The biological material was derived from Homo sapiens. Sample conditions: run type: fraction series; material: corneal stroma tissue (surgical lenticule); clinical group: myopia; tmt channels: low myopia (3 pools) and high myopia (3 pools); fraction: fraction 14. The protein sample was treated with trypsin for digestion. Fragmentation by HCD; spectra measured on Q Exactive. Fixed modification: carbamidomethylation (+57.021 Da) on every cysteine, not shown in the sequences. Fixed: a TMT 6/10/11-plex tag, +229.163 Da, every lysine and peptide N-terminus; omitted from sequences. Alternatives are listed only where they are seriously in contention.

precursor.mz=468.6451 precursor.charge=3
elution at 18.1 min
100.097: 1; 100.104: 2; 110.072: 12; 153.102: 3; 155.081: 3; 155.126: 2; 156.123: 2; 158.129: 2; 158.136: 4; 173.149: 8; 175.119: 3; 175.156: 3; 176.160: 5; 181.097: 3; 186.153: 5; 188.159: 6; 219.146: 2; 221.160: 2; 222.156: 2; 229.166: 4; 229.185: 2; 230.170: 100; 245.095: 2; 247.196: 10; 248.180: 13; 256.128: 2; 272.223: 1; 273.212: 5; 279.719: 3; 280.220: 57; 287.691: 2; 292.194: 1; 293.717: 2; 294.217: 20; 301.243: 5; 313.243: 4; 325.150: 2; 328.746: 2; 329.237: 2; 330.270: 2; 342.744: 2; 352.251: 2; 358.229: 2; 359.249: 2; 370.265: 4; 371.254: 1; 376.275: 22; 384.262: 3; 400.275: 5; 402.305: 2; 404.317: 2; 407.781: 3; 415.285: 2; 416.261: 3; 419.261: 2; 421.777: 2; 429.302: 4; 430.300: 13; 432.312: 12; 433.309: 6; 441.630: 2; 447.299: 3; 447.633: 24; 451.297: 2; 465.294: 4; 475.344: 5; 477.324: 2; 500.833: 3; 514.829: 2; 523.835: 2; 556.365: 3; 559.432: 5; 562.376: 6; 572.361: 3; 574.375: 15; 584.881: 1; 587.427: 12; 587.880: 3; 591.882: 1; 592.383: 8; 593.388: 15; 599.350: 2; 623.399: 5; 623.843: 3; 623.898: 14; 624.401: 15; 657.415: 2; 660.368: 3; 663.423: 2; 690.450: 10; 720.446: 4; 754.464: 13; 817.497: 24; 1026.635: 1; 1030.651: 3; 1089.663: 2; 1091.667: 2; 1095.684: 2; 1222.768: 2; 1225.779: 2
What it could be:
* KPGTSVK 99%
PTMs: only the fixed ones; Precursor error: +1.3 ppm; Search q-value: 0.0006; Species: Homo sapiens; Residues whose order the peaks leave open: none
Peak identities:
- 230.170: whole tag
- 294.217: b1^2
- 342.744: b2^2
- 359.249: y1-NH3
- 371.254: b3^2
- 376.275: y1
- 421.777: b4^2
- 465.294: b5^2
- 475.344: y2
- 514.829: b6^2
- 559.432: a1
- 562.376: y3
- 587.427: b1
- 663.423: y4
- 720.446: y5
- 817.497: y6